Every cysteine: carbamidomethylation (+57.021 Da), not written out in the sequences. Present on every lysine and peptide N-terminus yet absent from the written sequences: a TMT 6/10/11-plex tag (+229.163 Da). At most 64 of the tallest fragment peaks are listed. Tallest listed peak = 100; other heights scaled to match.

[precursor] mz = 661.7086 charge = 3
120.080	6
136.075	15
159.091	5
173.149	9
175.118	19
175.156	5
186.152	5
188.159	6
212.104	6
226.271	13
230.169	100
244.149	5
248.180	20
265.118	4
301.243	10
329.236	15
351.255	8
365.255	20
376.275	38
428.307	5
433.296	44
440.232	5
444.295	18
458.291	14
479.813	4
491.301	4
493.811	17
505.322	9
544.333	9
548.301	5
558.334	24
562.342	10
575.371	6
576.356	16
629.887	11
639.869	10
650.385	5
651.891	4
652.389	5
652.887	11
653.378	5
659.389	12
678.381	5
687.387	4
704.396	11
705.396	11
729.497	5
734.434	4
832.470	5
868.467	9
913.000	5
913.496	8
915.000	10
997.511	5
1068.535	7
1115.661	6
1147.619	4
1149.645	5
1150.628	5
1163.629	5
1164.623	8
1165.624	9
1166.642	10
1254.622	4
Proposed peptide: KAAWAEYEAEK
Match probability: 0.99
Formula: C83[13C]12H146N17[15N]3O25; Precursor mass error: -2.1 ppm; Intensity explained: 47%; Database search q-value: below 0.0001; Observed mass: 1982.104 Da
Assignments: [(376.275, "y1"), (505.322, "y2"), (576.356, "y3"), (705.396, "y4"), (868.467, "y5"), (997.511, "y6"), (1068.535, "y7"), (1254.622, "y8"), (729.497, "b3"), (365.255, "b3^2"), (458.291, "b4^2"), (493.811, "b5^2"), (1115.661, "b6"), (558.334, "b6^2"), (639.869, "b7^2"), (704.396, "b8^2"), (687.387, "y4-18"), (136.075, "imm(Y)"), (159.091, "imm(W)"), (230.169, "tag ion")]

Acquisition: Source species: Homo sapiens. Experimental condition: strain: SaOS-2; material: osteosarcoma cells; tmt mix: MST4 overexpression and empty vector control, three replicates each. Protease used: trypsin. The fragmentation method was HCD, and the measurements were made on Orbitrap Fusion.